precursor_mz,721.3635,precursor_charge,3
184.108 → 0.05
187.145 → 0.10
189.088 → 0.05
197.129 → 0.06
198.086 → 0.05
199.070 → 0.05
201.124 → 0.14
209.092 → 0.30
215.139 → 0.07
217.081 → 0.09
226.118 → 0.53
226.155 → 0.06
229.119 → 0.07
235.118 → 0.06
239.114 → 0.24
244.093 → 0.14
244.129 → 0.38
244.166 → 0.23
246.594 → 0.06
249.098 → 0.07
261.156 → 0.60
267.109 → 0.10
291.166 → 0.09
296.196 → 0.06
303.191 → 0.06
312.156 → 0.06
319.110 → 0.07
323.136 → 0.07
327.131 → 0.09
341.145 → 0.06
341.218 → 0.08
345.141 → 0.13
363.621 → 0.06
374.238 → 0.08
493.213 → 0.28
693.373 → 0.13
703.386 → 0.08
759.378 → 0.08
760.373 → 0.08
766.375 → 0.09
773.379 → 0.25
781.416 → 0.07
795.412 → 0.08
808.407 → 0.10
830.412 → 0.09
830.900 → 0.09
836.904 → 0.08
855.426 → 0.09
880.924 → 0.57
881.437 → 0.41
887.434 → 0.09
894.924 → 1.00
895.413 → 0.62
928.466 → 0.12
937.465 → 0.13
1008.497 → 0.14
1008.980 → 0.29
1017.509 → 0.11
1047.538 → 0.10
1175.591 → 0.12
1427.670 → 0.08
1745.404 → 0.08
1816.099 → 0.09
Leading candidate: GADTLDSDRTTRLEGAEINK
How sure: confident
Mods: none; Error: +3.5 ppm; Cleavages seen: 10 of 19; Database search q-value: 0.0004; Taxon: Leishmania mexicana; Measured neutral mass: 2161.069 Da; Order not shown by the fragments: G1-A2, L5-D6, S7-L13, G15-A16
Matched peaks: 244.09 = b3; 244.13 = y2-NH3; 261.16 = y2; 327.13 = b4-H2O; 345.14 = b4; 374.24 = y3; 760.37 = y7; 766.38 = b14 2+; 795.41 = y14 2+; 830.41 = b16 2+; 894.92 = b17 2+; 1008.50 = b19 2+; 1008.98 = y18-NH3 2+; 1017.51 = y18 2+

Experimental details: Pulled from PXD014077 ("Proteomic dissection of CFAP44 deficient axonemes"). Sample species: Leishmania mexicana MHOM/GT/2001/U1103. Experimental condition: strain: MHOM/GT/2001/U1103 Cas9 T7; material: flagellar skeletons (axonemes) of promastigotes; genotype: parental (Cas9 T7); extract: detergent- and salt-insoluble flagellar skeleton fraction. Digested with trypsin. Instrument: Q Exactive; fragmentation: HCD.